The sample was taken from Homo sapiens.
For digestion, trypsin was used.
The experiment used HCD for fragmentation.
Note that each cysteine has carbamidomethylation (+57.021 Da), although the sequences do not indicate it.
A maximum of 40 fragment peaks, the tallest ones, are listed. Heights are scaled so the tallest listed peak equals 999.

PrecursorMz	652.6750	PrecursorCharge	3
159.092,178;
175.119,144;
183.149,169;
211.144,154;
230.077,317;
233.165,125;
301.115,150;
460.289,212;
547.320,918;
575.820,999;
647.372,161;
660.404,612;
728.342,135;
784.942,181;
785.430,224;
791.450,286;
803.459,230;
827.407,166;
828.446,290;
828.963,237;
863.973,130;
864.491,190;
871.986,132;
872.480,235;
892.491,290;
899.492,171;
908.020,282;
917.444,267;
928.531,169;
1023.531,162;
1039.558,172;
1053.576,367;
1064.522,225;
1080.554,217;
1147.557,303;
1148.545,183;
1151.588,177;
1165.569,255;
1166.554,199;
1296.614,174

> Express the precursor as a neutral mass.
Mass (neutral) 1955.003 Da, computed as (m/z − 1.00728) × 3.

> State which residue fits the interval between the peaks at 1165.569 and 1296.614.
With a residue mass of 131.040, methionine (M) matches the gap of 131.045.

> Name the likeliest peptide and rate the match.
(carb)-DAASPRYIFTMLSTLAR - firm

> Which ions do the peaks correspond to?
y1 (175.119); y4 (460.289); y5 (547.320); y6 (660.404); y7 (791.450); y8 (892.491); y9 (1039.558); y13 2+ (784.942); y14 2+ (828.446); y15 2+ (863.973); y16 2+ (899.492); b2 (230.077); b3 (301.115); b8 (917.444); b9 (1064.522); b10 (1165.569); b11 (1296.614); b10-H2O (1147.557); b10-NH3 (1148.545)

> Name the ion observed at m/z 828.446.
The ion observed at m/z 828.446 is y14 2+. It represents the last 14 residues (SPRYIFTMLSTLAR), charge 2+.